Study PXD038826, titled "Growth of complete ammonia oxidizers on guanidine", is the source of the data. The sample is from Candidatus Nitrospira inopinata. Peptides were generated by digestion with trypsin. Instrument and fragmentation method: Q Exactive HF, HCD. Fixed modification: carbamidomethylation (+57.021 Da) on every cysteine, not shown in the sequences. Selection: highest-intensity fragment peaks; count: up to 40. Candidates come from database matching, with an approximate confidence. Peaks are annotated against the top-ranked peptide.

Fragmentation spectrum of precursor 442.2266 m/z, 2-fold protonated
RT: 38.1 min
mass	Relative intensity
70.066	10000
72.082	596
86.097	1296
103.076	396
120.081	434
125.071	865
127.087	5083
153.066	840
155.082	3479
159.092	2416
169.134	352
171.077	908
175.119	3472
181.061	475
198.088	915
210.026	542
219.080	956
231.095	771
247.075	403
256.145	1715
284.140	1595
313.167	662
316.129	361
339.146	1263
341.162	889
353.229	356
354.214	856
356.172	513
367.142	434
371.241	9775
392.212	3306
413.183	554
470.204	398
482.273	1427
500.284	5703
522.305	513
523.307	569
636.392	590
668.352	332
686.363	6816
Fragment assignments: P immonium (70.066), y3 (371.241), y5 (686.363), y4 (500.284), y1 (175.119), y6²⁺ (392.212), W immonium (159.092), int(PW-CO) (256.145), int(PW) (284.140), y4-H2O (482.273), b2 (198.088), y3-NH3 (354.214), V immonium (72.082), int(PWE) (413.183), a3 (356.172), int(WE) (316.129), y3-H2O (353.229), y5-H2O (668.352)
Candidate sequences: {"(carb)-GPWEPVR": "85%"}
Formula: C40H58N12O11
Theoretical neutral mass: 882.4348 Da
Mass error: +4.3 ppm
Explained intensity: 70%
Bond coverage: 5 of 6
Organism: Candidatus Nitrospira
Neutral mass: 882.439 Da